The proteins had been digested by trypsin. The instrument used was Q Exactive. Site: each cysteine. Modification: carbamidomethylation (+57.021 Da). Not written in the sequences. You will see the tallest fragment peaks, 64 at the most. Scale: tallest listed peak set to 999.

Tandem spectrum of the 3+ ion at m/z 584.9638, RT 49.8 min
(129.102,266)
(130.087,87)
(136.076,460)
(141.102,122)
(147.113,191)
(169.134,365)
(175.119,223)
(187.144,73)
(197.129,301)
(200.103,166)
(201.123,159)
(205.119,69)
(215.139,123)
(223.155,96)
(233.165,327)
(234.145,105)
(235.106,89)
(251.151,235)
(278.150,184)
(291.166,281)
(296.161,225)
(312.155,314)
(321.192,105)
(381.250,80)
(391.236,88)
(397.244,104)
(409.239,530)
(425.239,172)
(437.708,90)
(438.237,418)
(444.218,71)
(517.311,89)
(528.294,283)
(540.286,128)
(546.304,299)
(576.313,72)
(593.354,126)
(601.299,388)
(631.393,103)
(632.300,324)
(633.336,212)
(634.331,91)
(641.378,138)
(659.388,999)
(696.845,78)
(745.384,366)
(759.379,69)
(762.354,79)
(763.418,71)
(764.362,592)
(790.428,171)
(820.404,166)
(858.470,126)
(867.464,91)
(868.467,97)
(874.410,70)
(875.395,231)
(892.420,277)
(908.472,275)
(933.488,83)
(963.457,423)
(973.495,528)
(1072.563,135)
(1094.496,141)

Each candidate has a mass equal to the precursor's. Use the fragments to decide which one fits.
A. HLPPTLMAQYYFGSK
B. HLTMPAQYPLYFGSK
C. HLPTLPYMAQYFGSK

Answer: A

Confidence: high
Peak annotations: y1-H2O = 129.10, y1-NH3 = 130.09, immonium Y = 136.08, y1 = 147.11, internal TL-CO = 187.14, internal TL-H2O = 197.13, internal AQ = 200.10, internal TL = 215.14, a2 = 223.16, y2 = 234.15, b2 = 251.15, internal PPT-H2O = 278.15, y3 = 291.17, internal PPT = 296.16, b6-H2O 2+ = 321.19, internal LPPT = 409.24, y7-H2O 2+ = 437.71, y4 = 438.24, b5-H2O = 528.29, internal PPTLM = 540.29, b5 = 546.30, y5 = 601.30, a6 = 631.39, b6-H2O = 641.38, b6 = 659.39, y6 = 764.36, b7 = 790.43, y7-H2O = 874.41, y7-NH3 = 875.40, y7 = 892.42, y8 = 963.46, y9 = 1094.50